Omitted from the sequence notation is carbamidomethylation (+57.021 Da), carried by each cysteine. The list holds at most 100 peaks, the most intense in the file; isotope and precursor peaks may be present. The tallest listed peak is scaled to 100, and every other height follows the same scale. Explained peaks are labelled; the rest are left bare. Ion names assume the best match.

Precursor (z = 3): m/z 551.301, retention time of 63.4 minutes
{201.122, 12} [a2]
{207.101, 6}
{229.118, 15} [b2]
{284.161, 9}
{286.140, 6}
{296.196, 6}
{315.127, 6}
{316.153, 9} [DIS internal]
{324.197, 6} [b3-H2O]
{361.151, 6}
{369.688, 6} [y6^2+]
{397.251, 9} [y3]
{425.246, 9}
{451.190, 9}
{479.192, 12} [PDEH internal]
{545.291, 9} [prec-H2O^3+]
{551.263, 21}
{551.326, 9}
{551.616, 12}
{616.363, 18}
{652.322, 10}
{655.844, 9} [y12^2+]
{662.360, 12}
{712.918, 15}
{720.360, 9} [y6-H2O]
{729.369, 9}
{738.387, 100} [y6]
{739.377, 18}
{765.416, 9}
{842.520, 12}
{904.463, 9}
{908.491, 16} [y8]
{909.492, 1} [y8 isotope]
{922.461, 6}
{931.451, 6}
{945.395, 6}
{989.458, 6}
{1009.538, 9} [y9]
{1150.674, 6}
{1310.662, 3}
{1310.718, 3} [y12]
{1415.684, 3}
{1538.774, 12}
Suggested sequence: LDISTLTGIPDEHIK
P(correct): 90%
Chemical formula: C73H122N18O25; Backbone bonds with an ion: 6 of 14; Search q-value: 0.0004; Source protein: NADH dehydrogenase [ubiquinone] iron-sulfur protein 4, mitochondrial (ndufs4, A0A8C7SYN9); Measured neutral mass: 1650.881 Da

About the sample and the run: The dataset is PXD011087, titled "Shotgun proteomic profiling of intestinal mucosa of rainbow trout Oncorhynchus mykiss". The sample analysed here came from Oncorhynchus mykiss. The peptides come from proteins digested with trypsin. The experiment used TripleTOF 5600 as its mass spectrometer.